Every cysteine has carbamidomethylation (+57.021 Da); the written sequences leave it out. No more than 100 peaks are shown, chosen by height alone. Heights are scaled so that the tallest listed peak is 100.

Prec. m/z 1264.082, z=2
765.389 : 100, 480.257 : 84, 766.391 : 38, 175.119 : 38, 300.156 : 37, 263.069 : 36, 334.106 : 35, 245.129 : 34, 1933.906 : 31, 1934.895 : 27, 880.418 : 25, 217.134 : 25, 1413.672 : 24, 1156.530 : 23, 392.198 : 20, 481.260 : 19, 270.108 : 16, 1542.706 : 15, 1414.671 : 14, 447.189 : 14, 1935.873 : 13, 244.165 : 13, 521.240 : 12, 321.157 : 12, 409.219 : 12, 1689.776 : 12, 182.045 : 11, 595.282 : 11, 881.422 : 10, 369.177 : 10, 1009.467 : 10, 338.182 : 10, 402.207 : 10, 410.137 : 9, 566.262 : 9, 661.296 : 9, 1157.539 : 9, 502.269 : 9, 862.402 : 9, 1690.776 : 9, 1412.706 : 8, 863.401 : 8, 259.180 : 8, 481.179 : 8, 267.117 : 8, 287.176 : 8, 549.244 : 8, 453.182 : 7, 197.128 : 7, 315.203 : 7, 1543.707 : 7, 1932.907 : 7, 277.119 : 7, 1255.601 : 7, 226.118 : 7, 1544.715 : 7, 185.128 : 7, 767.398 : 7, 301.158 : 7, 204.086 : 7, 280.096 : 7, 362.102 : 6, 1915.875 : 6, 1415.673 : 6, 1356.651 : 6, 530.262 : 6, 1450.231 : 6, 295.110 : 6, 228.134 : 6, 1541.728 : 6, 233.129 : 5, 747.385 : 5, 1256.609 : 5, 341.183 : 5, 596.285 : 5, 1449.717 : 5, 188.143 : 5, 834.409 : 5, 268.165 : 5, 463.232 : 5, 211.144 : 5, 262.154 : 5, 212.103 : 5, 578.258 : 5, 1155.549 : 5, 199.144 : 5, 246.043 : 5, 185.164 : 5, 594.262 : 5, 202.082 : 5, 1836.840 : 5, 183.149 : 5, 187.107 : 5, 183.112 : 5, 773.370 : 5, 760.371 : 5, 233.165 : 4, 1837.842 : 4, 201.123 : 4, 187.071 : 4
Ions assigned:
mz,ion
175.12,y1
183.11,internal-TV-H2O
185.13,b2
187.07,internal-AD
201.12,internal-TV
217.13,internal-FP-CO
245.13,internal-FP
263.07,internal-DM(ox)
267.12,internal-M(ox)F-CO
277.12,internal-FE
295.11,internal-M(ox)F
300.16,b3
301.16,b3 iso1
321.16,y2-NH3
334.11,internal-ADM(ox)
338.18,y2
392.20,y3-NH3
409.22,y3
410.14,internal-DM(ox)F
447.19,b4
463.23,y4-NH3
480.26,y4
481.18,internal-ADM(ox)F
481.26,y4 iso1
521.24,internal-PFFE
530.26,b5-CH4SO
566.26,a5
578.26,y5-NH3
594.26,b5
595.28,y5
596.29,y5 iso1
747.39,y7-H2O
765.39,y7
766.39,y7 iso1
767.40,y7 iso2
862.40,y8-H2O
863.40,y8-H2O iso1
880.42,y8
881.42,y8 iso1
1009.47,y9
1156.53,y10
1157.54,y10 iso1
1255.60,y11
1256.61,y11 iso1
1356.65,y12
1413.67,y13
1414.67,y13 iso1
1415.67,y13 iso2
1542.71,y14
1543.71,y14 iso1
1544.72,y14 iso2
1689.78,y15
1690.78,y15 iso1
1836.84,y16
1837.84,y16 iso1
1915.88,b17-NH3
1933.91,y17
1934.90,y17 iso1
Match: IADM(ox)FPFFEGTVFEN(deam)GIDAAYR [99%]
PTMs: oxidation on M4 and deamidation on N15; Monoisotopic mass: 2526.1413 Da; Share of listed intensity explained: 76%; Cleavages seen: 19 of 21; Measured neutral mass: 2526.149 Da

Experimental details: The digestion used trypsin. For these spectra the fragmentation method was HCD.